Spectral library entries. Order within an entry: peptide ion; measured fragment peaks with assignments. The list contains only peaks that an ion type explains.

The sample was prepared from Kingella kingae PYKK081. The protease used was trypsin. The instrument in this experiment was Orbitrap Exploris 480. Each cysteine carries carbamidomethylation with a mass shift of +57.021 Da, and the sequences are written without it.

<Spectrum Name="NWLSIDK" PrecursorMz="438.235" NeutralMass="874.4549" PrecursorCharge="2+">
<mz_values>273.135 262.140 462.256 159.092 147.113 575.342 129.102 375.225 130.086 284.103 201.124 301.130 173.128 557.333 316.151 244.129 429.236 229.118 397.188 414.214</mz_values>
<intensity_values>1000 877 861 400 362 335 272 248 196 151 151 150 127 85 82 72 59 42 29 27</intensity_values>
<assignment>"a2" "y2" "y4" "imm. W" "y1" "y5" "y1-H2O" "y3" "y1-NH3" "b2-NH3" "int(LS)" "b2" "int(LS-CO)" "y5-H2O" "int(SID)" "y2-H2O" "int(LSID)" "int(ID)" "b3-NH3" "b3"</assignment>
</Spectrum>
Probability: 98%

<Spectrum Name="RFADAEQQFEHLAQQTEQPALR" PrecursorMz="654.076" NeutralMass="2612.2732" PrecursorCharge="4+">
<mz_values>456.294 1359.616 584.353 490.242 690.322 1543.731 1222.554 561.279 713.398 836.407 175.120 228.650 120.081 814.437 271.176</mz_values>
<intensity_values>1000 558 434 429 425 395 353 318 267 244 173 137 131 122 111</intensity_values>
<assignment>"y4" "b11" "y5" "b4" "b6" "b13" "b10" "b5" "y6" "b14 2+" "y1" "y4 2+" "imm. F" "y7" "y2-NH3"</assignment>
</Spectrum>
Probability: 99%

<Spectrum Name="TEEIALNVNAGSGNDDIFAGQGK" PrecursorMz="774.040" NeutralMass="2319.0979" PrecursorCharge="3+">
<mz_values>607.321 231.098 360.140 460.253 389.215 1265.576 203.103 544.262 835.432 204.134 950.455 720.405 1121.520 473.224 870.459 214.119 771.393 1064.505 186.123 314.173 186.089 1208.551 1336.606 299.172 754.362 228.135 657.346 526.246 129.102 639.336 1450.659 120.081 215.140 1432.656 187.108 147.113 259.091 332.194 185.129 158.093 342.132 130.087 445.233 157.134 243.135 372.186 443.223</mz_values>
<intensity_values>1000 740 615 562 550 494 483 334 317 315 276 275 228 196 191 188 177 169 159 158 154 139 135 131 129 128 127 125 122 118 117 108 106 104 104 94 93 84 81 77 70 68 68 66 63 57 56</intensity_values>
<assignment>"y6" "b2" "b3" "y5" "y4" "y13" "a2" "b5" "y8" "y2" "y9" "y7" "y11" "b4" "b8" "int(NV)" "b7" "y10" "y2-H2O" "int(EIA)" "int(NA)" "y12" "y14" "int(ALN)" "b7-NH3" "int(LN)" "b6" "b5-H2O" "y1-H2O" "b6-H2O" "y15" "imm. F" "int(EI-CO)" "y15-H2O" "y2-NH3" "y1" "int(EE)" "y3" "int(IA)" "int(NA-CO)" "b3-H2O" "y1-NH3" "a4" "int(IA-CO)" "int(EI)" "y4-NH3" "y5-NH3"</assignment>
</Spectrum>
Probability: 99%